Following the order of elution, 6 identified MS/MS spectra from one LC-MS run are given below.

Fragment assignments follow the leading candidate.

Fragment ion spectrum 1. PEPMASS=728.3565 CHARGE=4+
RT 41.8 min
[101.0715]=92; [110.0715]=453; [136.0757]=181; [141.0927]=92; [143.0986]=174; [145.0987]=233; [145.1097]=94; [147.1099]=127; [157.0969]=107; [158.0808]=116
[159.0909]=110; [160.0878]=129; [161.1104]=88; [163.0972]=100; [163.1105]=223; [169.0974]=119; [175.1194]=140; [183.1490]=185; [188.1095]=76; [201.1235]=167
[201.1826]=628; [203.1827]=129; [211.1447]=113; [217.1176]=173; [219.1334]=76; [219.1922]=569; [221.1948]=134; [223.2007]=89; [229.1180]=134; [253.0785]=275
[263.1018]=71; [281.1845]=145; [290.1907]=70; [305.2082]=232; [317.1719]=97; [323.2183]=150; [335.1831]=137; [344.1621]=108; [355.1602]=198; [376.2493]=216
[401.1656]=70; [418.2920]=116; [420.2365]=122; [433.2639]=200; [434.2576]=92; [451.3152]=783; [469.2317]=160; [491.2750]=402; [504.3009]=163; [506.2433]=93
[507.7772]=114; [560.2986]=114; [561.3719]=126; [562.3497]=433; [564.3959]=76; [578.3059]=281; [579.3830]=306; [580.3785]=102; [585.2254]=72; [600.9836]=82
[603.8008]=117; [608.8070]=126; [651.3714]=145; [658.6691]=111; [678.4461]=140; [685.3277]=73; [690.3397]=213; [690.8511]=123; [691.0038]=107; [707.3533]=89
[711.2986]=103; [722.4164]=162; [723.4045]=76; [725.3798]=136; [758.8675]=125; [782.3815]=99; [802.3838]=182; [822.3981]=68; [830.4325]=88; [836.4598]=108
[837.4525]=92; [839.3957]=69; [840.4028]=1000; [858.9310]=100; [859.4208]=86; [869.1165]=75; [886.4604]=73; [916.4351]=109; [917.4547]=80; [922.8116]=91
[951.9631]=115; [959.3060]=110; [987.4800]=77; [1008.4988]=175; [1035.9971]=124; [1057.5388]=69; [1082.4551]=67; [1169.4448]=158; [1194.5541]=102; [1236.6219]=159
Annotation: y1 at 451.3152, y2 at 579.3830, y2(2+) at 290.1907, y3 at 678.4461, y7(2+) at 507.7772, y9(2+) at 608.8070, y10(2+) at 690.3397, y11(2+) at 758.8675, y11(3+) at 506.2433, y12(2+) at 802.3838, y13(2+) at 858.9310, y14(2+) at 916.4351, y15(2+) at 951.9631, y16(2+) at 987.4800, y17(2+) at 1035.9971, y17(3+) at 691.0038, b1 at 376.2493, b2 at 491.2750, b3 at 578.3059, b4 at 725.3798, b5 at 840.4028, b7 at 1008.4988, b9 at 1194.5541, y2-NH3 at 562.3497, b3-H2O at 560.2986, b4-H2O at 707.3533, b5-H2O at 822.3981, internal PA at 169.0974, internal LS at 201.1235, internal DL at 229.1180, internal FD at 263.1018, internal DPAA at 355.1602, Imm-Q at 101.0715, Imm-H at 110.0715, Imm-Y at 136.0757
Sequences that fit:
#1 [iTRAQ8plex]-ADSFDPAADLSHYSDGGEAVQK[iTRAQ8plex], carrying a sodium ion in place of a proton (+21.982 Da) at an undetermined site | highly likely, 90%
Neutral mass: 2909.397 Da

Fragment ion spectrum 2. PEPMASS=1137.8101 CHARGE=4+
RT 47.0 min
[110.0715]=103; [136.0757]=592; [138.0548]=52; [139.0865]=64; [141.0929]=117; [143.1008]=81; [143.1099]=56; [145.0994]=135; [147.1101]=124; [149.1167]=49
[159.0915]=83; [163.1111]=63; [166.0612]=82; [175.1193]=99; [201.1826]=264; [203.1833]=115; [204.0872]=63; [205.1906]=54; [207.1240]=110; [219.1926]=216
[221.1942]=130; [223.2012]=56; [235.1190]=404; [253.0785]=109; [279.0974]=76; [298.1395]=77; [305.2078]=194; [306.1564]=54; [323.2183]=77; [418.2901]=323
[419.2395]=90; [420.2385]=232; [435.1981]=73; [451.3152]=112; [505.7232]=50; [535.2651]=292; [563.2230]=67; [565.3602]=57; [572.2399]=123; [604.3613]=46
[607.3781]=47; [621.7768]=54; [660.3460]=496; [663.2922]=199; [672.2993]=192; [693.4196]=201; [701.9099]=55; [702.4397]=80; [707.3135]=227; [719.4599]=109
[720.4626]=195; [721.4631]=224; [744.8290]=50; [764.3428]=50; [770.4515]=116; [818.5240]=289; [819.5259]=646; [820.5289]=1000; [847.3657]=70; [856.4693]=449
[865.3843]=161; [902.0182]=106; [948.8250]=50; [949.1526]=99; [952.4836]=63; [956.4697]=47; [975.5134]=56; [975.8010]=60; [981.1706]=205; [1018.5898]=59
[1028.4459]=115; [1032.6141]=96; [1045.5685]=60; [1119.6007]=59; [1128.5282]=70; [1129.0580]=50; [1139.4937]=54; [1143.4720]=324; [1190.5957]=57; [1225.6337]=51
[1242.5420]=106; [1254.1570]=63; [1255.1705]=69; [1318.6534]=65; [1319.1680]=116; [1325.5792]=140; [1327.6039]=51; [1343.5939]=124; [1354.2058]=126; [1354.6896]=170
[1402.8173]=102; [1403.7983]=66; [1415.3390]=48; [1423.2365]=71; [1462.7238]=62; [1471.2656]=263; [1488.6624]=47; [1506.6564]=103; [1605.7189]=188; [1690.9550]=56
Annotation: y1 at 175.1193, y3 at 419.2395, y6 at 660.3460, y8 at 856.4693, y11 at 1402.8173, y11(2+) at 701.9099, y14(2+) at 902.0182, y17(2+) at 1045.5685, y20(2+) at 1225.6337, y21(2+) at 1254.1570, y23(2+) at 1354.2058, y24(3+) at 948.8250, y25(2+) at 1471.2656, y25(3+) at 981.1706, b1 at 420.2385, b2 at 535.2651, b4 at 707.3135, b5 at 764.3428, b6 at 865.3843, b7 at 1028.4459, b8 at 1143.4720, b9 at 1242.5420, b10 at 1343.5939, b11 at 1506.6564, b12 at 1605.7189, y25-NH3(2+) at 1462.7238, b6-H2O at 847.3657, b10-H2O at 1325.5792, b11-H2O at 1488.6624, internal PHA at 306.1564, internal PHAE at 435.1981, Imm-H at 110.0715, Imm-Y at 136.0757, Imm-W at 159.0915, y24(3+) 13C at 949.1526
Sequences that fit:
#1 [iTRAQ8plex]-DN[Deamidated]GDGTYDVTYVPHAEGTMQTADITWGGK[iTRAQ8plex]PVPGSPFR picked at isotope +2 | highly likely, 90%
Modifications: an iTRAQ 8-plex tag on the N-terminus, deamidation on N2 and an iTRAQ 8-plex tag on K29 | Cleavages seen: 22 of 36 | Neutral mass: 4547.211 Da (M+2 peak)

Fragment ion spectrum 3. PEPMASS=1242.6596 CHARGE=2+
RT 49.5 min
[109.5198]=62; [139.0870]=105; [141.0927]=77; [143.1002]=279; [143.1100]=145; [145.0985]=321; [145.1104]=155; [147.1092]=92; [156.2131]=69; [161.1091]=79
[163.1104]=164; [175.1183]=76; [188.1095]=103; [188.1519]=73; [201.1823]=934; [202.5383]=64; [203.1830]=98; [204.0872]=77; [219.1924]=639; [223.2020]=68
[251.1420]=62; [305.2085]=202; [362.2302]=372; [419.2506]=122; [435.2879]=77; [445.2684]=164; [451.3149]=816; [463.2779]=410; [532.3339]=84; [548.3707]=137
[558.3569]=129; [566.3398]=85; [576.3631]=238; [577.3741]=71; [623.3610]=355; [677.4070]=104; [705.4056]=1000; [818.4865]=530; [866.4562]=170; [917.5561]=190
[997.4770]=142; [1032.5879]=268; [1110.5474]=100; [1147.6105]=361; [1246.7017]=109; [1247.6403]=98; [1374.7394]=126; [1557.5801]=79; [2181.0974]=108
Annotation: y1 at 451.3149, y2 at 566.3398, y3 at 623.3610, y5 at 866.4562, y6 at 997.4770, b1 at 362.2302, b2 at 463.2779, b3 at 576.3631, b4 at 705.4056, b5 at 818.4865, b6 at 917.5561, b7 at 1032.5879, b8 at 1147.6105, b9 at 1246.7017, b10 at 1374.7394, b2-H2O at 445.2684, b3-H2O at 558.3569, a2 at 435.2879, a3 at 548.3707, a4 at 677.4070, intact tag at 305.2085
Sequences that fit:
#1 [iTRAQ8plex]-GTIEIVN[Deamidated]DVQLMNEGDK[iTRAQ8plex] | almost certain, 99%
Modifications: an iTRAQ 8-plex tag on the N-terminus, deamidation on N7 and an iTRAQ 8-plex tag on K17 | Cleavages seen: 15 of 16 | Neutral mass: 2483.305 Da

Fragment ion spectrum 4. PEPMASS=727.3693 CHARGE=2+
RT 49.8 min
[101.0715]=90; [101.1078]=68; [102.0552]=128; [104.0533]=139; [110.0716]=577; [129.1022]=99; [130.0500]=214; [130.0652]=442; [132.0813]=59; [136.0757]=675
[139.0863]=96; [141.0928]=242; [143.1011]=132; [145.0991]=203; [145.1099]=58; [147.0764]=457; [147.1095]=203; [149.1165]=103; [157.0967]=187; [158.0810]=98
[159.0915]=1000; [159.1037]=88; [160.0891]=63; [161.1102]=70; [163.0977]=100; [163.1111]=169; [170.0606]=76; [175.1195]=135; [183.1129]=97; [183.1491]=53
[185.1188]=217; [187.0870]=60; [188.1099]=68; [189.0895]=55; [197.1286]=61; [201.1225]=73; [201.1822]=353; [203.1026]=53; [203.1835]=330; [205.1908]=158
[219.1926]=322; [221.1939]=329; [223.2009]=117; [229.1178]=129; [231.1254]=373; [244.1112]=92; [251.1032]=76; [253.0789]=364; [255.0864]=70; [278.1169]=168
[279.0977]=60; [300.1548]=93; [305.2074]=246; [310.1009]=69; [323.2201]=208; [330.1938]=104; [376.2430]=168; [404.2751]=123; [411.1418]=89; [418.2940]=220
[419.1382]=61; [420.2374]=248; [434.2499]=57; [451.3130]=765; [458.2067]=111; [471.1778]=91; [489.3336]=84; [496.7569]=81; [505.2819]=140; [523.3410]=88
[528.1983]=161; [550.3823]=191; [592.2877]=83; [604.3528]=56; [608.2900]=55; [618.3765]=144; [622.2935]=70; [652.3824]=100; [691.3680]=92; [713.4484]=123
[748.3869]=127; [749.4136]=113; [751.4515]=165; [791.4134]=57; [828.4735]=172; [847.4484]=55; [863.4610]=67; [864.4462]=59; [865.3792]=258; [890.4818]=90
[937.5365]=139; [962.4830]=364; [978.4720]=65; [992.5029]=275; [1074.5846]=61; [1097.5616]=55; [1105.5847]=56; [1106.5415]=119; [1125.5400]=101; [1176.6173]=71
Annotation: y1 at 147.0764, y2 at 278.1169, b1 at 418.2940, b2 at 489.3336, b3 at 618.3765, b4 at 749.4136, b5 at 863.4610, b6 at 992.5029, b7 at 1105.5847, b8 at 1176.6173, y1-NH3 at 130.0500, Imm-Q at 101.0715, Imm-E at 102.0552, Imm-M at 104.0533
Sequences that fit:
#1 [iTRAQ8plex]-LAEMNEIAMQ | highly likely, 90%
Modifications: an iTRAQ 8-plex tag on the N-terminus | Cleavages seen: 9 of 9 | Neutral mass: 1452.724 Da

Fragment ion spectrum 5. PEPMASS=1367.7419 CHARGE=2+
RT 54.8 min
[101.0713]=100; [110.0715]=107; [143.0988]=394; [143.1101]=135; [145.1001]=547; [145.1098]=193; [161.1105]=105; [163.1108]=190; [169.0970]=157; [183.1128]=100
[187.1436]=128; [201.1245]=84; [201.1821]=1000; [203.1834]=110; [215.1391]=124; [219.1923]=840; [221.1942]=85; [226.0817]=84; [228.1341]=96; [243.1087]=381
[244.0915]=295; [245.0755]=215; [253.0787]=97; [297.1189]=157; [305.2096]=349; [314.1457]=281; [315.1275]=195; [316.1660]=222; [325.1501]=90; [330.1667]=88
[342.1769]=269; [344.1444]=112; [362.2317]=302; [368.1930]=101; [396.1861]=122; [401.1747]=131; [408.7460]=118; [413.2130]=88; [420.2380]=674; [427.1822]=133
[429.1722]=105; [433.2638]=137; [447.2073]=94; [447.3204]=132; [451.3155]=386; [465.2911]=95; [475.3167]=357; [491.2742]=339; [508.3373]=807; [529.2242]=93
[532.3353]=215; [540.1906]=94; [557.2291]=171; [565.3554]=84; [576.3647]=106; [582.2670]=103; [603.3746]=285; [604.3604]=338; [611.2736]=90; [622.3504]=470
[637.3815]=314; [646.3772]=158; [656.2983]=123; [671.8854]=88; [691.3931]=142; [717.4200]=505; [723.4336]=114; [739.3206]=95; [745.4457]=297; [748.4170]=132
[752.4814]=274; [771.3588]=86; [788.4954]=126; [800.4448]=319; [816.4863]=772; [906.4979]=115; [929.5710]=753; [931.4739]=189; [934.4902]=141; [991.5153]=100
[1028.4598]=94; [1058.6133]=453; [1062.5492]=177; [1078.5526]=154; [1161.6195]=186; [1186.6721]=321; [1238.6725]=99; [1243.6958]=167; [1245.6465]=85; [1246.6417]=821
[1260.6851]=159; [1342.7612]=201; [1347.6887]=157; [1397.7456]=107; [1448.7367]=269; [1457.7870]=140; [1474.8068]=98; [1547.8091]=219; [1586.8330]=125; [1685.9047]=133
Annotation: y4 at 752.4814, y8 at 1238.6725, y10 at 1474.8068, b1 at 420.2380, b2 at 491.2742, b3 at 604.3604, b4 at 691.3931, b5 at 748.4170, b6 at 934.4902, b7 at 991.5153, b8 at 1062.5492, b9 at 1161.6195, b10 at 1260.6851, b11 at 1397.7456, y10-NH3 at 1457.7870, a3 at 576.3647, a6 at 906.4979, Imm-H at 110.0715, intact tag at 305.2096
Sequences that fit:
#1 [iTRAQ8plex]-DALSGWGAVVHVIEEDK[iTRAQ8plex]VTT | highly likely, 90%
Modifications: an iTRAQ 8-plex tag on the N-terminus and an iTRAQ 8-plex tag on K17 | Cleavages seen: 13 of 19 | Neutral mass: 2733.469 Da

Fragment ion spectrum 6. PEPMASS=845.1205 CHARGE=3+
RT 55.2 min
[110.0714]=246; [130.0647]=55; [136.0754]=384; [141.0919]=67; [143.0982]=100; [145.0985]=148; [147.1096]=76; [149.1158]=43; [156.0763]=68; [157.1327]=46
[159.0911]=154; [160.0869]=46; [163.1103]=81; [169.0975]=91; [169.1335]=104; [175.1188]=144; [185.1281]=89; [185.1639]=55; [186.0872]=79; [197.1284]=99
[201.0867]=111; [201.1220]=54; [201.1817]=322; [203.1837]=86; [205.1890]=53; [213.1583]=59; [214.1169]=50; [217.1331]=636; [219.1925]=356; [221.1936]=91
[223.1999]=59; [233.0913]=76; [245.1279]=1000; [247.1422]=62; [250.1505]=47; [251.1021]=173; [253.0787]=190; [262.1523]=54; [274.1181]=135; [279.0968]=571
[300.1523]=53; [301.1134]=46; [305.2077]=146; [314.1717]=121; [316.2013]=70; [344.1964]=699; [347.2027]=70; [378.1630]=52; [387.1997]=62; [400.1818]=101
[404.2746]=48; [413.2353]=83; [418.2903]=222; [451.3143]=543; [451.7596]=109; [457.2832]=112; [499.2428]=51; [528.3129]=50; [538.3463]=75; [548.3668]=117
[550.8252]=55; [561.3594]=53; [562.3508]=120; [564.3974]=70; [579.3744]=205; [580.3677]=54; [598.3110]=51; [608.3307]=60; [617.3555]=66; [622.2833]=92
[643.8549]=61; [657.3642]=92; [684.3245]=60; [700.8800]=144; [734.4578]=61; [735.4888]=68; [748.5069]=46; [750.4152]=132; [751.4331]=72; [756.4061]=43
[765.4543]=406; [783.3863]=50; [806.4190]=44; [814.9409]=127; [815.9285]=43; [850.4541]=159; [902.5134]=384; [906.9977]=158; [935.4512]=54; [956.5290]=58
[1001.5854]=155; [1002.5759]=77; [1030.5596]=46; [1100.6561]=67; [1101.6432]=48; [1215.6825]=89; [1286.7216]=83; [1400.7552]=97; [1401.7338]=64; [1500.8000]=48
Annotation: y1 at 451.3143, y2 at 579.3744, y3 at 765.4543, y4 at 902.5134, y4(2+) at 451.7596, y5 at 1001.5854, y6 at 1100.6561, y6(2+) at 550.8252, y7 at 1215.6825, y8 at 1286.7216, y8(2+) at 643.8549, y9 at 1400.7552, y9(2+) at 700.8800, y10(2+) at 750.4152, y11(2+) at 814.9409, y12(2+) at 850.4541, y13(2+) at 906.9977, y14(2+) at 956.5290, b2 at 279.0968, b3 at 378.1630, b5 at 622.2833, y2-NH3 at 562.3508, y11-NH3(2+) at 806.4190, a2 at 251.1021, internal AEV at 300.1523, internal NAD at 301.1134, internal LAE at 314.1717, internal VPF at 344.1964, internal VNAD at 400.1818, internal VLAE at 413.2353, internal PFVL at 457.2832, internal PFVLA at 528.3129, Imm-H at 110.0714, Imm-Y at 136.0754, Imm-W at 159.0911
Sequences that fit:
#1 YDVPFVLAEVNADVVHWQK[iTRAQ8plex] | almost certain, 99%
Modifications: an iTRAQ 8-plex tag on K19 | Cleavages seen: 16 of 18 | Neutral mass: 2532.340 Da

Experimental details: This one is from Penaeus vannamei. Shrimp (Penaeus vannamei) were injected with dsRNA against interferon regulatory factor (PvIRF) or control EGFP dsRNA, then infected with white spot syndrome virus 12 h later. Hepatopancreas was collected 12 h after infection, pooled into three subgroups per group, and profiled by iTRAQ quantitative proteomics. Experimental condition: material: hepatopancreas; treatment: white spot syndrome virus infection; time: 12 h post infection. The sample was digested using trypsin. MS instrument: Q Exactive HF.